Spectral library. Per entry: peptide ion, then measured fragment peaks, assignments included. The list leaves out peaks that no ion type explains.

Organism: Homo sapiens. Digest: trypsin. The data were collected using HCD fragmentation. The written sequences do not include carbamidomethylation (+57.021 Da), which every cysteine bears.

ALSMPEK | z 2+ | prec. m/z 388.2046
129.1014,28[y1-H2O] 130.0855,13[y1-NH3] 147.1120,38[y1] 157.1327,66[a2] 185.1275,14[b2] 258.1442,9[y2-H2O] 276.1556,11[y2] 355.1979,6[y3-H2O] 373.2076,100[y3] 504.2490,8[y4]
591.2799,32[y5]
Reliability: 0.98